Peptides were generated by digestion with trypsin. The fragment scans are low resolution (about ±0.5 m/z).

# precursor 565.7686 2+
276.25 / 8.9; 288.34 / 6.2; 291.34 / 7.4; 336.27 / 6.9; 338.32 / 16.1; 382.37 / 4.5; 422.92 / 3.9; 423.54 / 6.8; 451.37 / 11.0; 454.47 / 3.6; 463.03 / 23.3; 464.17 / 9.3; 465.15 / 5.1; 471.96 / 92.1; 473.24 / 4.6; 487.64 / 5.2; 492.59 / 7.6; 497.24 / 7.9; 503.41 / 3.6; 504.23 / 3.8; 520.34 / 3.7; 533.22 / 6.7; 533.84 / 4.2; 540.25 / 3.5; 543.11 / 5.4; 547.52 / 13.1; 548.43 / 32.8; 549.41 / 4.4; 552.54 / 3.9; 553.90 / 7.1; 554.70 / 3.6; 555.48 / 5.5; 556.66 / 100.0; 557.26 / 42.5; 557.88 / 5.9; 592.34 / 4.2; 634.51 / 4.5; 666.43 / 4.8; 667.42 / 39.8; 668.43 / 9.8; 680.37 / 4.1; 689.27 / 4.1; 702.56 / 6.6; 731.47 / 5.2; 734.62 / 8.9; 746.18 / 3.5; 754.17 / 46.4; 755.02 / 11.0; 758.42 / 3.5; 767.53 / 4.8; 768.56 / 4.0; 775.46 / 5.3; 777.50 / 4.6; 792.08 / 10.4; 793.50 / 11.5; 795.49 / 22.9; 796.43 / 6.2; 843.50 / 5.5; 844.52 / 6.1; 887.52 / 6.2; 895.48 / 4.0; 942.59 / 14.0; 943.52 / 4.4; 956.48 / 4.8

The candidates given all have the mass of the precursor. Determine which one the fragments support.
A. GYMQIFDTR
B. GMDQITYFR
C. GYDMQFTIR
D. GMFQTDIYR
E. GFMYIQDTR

D, GMFQTDIYR. Count the b and y ions that match: 2 for A, 3 for B, 5 for C, 11 for D and 5 for E.

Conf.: firm
Peak labels: b3 336.27; y2 338.32; y3 451.37; y7-H2O^2+ 463.03; y7^2+ 471.96; parent-H2O^2+ 556.66; y5 667.42; y5 iso1 668.43; b6 680.37; b7-H2O 775.46; y6-H2O 777.50; b7 793.50; y6 795.49; y6 iso1 796.43; y7 942.59; y7 iso1 943.52; b8 956.48